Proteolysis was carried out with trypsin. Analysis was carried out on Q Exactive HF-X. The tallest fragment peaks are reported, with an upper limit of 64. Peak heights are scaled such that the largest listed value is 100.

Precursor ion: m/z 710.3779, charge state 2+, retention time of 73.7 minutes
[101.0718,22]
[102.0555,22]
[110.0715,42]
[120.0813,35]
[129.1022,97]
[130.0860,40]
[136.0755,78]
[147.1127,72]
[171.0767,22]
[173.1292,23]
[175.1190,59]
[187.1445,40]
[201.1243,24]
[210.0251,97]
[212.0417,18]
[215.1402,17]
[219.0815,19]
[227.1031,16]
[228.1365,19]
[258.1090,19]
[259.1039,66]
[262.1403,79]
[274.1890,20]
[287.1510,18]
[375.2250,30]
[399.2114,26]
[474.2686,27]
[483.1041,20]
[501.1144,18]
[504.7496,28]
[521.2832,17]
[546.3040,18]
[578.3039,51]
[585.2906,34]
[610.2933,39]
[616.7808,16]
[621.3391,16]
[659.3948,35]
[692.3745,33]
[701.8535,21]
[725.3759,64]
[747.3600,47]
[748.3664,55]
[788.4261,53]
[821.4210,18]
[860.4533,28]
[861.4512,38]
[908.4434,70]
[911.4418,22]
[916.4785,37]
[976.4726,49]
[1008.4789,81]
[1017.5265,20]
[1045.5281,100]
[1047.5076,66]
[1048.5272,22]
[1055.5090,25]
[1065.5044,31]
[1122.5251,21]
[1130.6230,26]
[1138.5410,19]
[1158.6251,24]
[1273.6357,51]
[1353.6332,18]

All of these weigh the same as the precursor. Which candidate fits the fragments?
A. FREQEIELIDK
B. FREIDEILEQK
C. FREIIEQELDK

Pick C, FREIIEQELDK. b and y ions matched in the spectrum: 6 for A, 3 for B and 10 for C.

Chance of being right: 99%
Peak identities: 1045.53 [b8] | 129.10 [y1-H2O] | 262.14 [y2] | 147.11 [y1] | 788.43 [b6] | 1273.64 [b10] | 130.09 [y1-NH3] | 916.48 [b7] | 659.39 [b5] | 120.08 [imm(F)] | 375.23 [y3] | 1130.62 [a9] | 1158.63 [b9] | 101.07 [imm(Q)] | 102.06 [imm(E)] | 701.85 [precursor-NH3 2+] | 546.30 [b4] | 287.15 [b2-NH3]
Probably co-isolated: SGNIADIGTDAEVR, 2+, precursor 709.35. Ions: 175.12 [y1] | 259.10 [b3] | 274.19 [y2] | 474.27 [y4] | 747.36 [y7] | 860.45 [y8]